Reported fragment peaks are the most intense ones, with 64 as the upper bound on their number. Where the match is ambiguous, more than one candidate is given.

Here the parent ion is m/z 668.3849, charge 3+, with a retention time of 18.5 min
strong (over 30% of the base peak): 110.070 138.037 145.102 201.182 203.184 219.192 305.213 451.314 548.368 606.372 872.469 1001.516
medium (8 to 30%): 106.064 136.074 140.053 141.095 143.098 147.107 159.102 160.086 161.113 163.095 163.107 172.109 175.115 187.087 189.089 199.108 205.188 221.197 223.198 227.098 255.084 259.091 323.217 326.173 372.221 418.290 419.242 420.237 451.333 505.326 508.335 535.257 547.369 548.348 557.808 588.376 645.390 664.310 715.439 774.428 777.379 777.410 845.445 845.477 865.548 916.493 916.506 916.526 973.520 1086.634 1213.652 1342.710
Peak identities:
451.314: y1
548.368: y2
505.326: b2
606.372: b3
372.221: b4++
872.469: b5
1001.516: b6
557.808: b7++
1213.652: b8
1342.710: b9
588.376: b3-H2O
973.520: a6
110.070: imm. H
305.213: tag ion
Candidate: [+304.2054]-SLTHEEIVEIPK[+304.2054]
ID confidence: 99%
Next best: n/a
Mods: an iTRAQ 8-plex tag on the N-terminus and an iTRAQ 8-plex tag on K12; Calculated monoisotopic mass: 2002.1560 Da; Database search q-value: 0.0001; Protein: Uncharacterized protein (Ahy_B03g064011, A0A444ZYG1); Protein positions: 207-218; Stretches of unproven order: S1-L2

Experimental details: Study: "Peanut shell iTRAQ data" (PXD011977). Taxon: Arachis hypogaea. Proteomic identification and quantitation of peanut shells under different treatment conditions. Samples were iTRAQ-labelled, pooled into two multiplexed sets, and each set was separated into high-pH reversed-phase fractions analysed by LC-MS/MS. Conditions of this sample: run type: fraction series; material: shell; extract: high-pH reversed-phase peptide fraction; itraq channels: mixed treatment conditions. Protease for the digest: trypsin. Instrument for these spectra: TripleTOF 5600.